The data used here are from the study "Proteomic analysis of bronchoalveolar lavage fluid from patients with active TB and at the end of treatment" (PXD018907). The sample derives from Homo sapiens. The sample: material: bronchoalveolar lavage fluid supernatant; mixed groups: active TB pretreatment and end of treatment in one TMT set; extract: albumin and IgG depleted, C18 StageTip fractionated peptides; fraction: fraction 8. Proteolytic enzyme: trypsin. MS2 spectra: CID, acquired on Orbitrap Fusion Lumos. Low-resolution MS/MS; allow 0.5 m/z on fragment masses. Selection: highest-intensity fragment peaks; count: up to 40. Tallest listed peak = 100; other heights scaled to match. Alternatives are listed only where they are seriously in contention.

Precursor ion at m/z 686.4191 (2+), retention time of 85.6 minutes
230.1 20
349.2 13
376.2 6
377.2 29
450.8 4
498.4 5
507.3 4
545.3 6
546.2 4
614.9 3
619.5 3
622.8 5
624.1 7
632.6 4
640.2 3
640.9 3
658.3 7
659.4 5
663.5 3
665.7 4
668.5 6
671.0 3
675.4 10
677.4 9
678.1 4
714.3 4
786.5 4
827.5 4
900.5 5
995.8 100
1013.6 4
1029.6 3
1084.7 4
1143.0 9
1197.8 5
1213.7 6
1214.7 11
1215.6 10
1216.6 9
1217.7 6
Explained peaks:
y(6)	714.3
y(7) +I	827.5
y(9) +PA	995.8
y(9)(2+)	498.4
b(1) +[TMT6plex]-F	377.2
b(3) +PA	545.3
b(4) +I	658.3
b(5) +Q	786.5
b(6) +N	900.5
b(7) +L	1013.6
b(8) +A	1084.7
b(9) +L	1197.8
a(1)	349.2
parent-H2O(2+)	677.4
First choice: [TMT6plex]-FPAIQNLALR
Assignment confidence: 0.99
Runners-up: none
Precursor mass error: -0.0 ppm
Explained intensity: 56%
Protein's organism: Homo sapiens
Stretches of unproven order: P2-A3